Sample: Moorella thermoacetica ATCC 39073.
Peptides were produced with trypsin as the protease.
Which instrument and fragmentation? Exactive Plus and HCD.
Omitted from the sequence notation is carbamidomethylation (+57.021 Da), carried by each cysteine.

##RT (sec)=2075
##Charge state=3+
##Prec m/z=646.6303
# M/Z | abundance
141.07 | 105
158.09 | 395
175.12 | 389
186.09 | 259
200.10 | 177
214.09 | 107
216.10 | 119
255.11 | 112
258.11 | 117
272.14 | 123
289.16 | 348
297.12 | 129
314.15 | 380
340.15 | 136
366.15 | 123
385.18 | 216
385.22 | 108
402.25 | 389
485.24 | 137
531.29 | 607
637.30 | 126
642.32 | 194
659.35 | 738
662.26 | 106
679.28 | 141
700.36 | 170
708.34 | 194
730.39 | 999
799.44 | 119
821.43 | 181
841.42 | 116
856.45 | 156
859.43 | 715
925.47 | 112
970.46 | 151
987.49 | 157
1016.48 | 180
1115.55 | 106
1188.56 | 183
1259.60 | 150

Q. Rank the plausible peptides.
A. NAQAFM[+15.9949]AGGSQEAQELNR - 0.99

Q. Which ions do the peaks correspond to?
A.
| m/z | ion |
|---|---|
| 158.09 | a2 |
| 175.12 | y1 |
| 186.09 | b2 |
| 200.10 | int(AQ) |
| 216.10 | int(SQ) |
| 258.11 | int(QE) |
| 272.14 | y2-NH3 |
| 289.16 | y2 |
| 297.12 | b3-NH3 |
| 314.15 | b3 |
| 366.15 | int(AFM[+15.9949]) |
| 385.18 | b4 |
| 385.22 | y3-NH3 |
| 402.25 | y3 |
| 485.24 | y8-H2O++ |
| 531.29 | y4 |
| 642.32 | y5-NH3 |
| 659.35 | y5 |
| 662.26 | b6-NH3 |
| 679.28 | b6 |
| 730.39 | y6 |
| 841.42 | y7-H2O |
| 859.43 | y7 |
| 970.46 | y8-NH3 |
| 987.49 | y8 |
| 1188.56 | y11 |
| 1259.60 | y12 |

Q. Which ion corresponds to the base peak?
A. You are looking at y6 at m/z 730.39, which corresponds to the last 6 residues (AQELNR), charge 1+.

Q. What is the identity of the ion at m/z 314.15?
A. It is b3 at m/z 314.15: the first 3 residues (NAQ), charge 1+.

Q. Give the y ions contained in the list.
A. y1, y2, y3, y4, y5, y6, y7, y8, y11 and y12.